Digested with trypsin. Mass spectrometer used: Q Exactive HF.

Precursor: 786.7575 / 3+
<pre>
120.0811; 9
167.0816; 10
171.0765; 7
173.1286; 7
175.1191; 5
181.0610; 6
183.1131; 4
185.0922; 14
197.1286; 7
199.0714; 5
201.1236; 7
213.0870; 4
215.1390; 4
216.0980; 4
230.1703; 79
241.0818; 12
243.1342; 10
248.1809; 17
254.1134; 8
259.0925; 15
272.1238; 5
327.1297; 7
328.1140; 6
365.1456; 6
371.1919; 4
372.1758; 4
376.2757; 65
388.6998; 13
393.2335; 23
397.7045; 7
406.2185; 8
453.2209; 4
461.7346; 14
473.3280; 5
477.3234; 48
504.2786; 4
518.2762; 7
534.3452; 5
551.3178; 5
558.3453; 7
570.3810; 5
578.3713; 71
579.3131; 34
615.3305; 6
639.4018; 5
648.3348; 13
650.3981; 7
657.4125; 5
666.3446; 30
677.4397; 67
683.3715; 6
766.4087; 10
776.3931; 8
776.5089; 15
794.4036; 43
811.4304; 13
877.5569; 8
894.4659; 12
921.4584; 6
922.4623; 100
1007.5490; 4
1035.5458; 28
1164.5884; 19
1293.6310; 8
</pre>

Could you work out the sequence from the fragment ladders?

The precursor sits at m/z 786.7575 with charge 3+, so the neutral mass is 2357.251 Da.

For the y series, read from the C-terminus and start from water plus a proton (19.018):
y1 376.2757: +357.2579 = K(+229.16)
y2 477.3234: +101.0477 = T
y3 578.3713: +101.0479 = T
y4 677.4397: +99.0684 = V
y5 776.5089: +99.0692 = V
y6 877.5569: +101.0480 = T
From: last y ion; to: whole peptide (MH+); difference: 1480.70 = unidentified residues

b ladder as read from the N-terminus, with a proton (1.007) as the base:
b1 393.2335: +392.2262 = Y with the terminal +229.16
b2 579.3131: +186.0796 = W
b3 666.3446: +87.0315 = S
b4 794.4036: +128.0590 = Q
b5 922.4623: +128.0587 = Q
b6 1035.5458: +113.0835 = L/I
b7 1164.5884: +129.0426 = E
b8 1293.6310: +129.0426 = E

The complement of y 877.5569 lies 188.08 from b 1293.6310: perhaps G + M, or S + T (order unknown)

What the steps support is (+229.16)-YWSQQLEE<188.08>TVVTTK(+229.16); they leave the rest open. I and L are not distinguished.

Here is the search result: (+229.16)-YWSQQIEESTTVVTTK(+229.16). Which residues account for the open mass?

The gap of 188.08 is ST, calculated 188.080.
The whole peptide comes to 2357.252 Da, against 2357.251 measured.

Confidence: 99%
Peak identities: b5 (922.4623); intact tag (230.1703); y3 (578.3713); y4 (677.4397); y1 (376.2757); y2 (477.3234); b4 (794.4036); b2 (579.3131); b3 (666.3446); b6 (1035.5458); b1 (393.2335); b7 (1164.5884); int(EE) (259.0925); y5 (776.5089); b3-18 (648.3348); int(EE-18) (241.0818); a5 (894.4659); int(IE) (243.1342); a4 (766.4087); b4-18 (776.3931); b8 (1293.6310); y6 (877.5569); int(TV) (201.1236); int(TV-28) (173.1286); a2 (551.3178); int(IE-28) (215.1390); int(QIE) (371.1919); int(IEE) (372.1758); int(SQ) (216.0980); a6 (1007.5490); int(TV-18) (183.1131)